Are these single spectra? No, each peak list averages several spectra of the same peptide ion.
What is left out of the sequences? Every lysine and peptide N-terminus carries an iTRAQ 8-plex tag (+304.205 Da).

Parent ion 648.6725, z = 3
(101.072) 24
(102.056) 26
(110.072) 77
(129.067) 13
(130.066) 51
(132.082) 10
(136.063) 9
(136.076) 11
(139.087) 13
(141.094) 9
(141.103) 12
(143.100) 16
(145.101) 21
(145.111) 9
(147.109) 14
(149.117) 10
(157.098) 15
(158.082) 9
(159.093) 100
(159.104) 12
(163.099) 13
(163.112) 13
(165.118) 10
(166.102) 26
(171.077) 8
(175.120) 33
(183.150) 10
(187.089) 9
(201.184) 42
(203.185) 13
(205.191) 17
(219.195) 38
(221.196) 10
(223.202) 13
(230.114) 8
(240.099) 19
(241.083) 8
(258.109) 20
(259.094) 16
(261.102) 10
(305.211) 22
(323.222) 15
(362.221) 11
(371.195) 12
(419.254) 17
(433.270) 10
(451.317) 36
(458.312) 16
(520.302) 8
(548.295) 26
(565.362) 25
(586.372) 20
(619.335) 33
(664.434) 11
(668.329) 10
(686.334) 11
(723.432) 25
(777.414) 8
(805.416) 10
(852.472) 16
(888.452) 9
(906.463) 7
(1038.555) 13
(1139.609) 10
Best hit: NEAWTWEHQALVR
Probability correct: 99%
Competing matches: nothing close
PTMs: only the fixed ones
Matched intensity: 43%
Organism: Escherichia coli
Residues whose order the peaks leave open: A10-V12
Peaks accounted for: 101.072 [imm(Q)], 102.056 [imm(E)], 110.072 [imm(H)], 159.093 [imm(W)], 175.120 [y1], 305.211 [intact tag], 362.221 [y6^2], 419.254 [b1], 458.312 [y4], 520.302 [a2], 548.295 [b2], 586.372 [y5], 619.335 [b3], 723.432 [y6], 777.414 [a4], 805.416 [b4], 852.472 [y7], 888.452 [b5-H2O], 906.463 [b5], 1038.555 [y8], 1139.609 [y9]

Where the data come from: Source organism: Escherichia coli. The fragmentation method was HCD.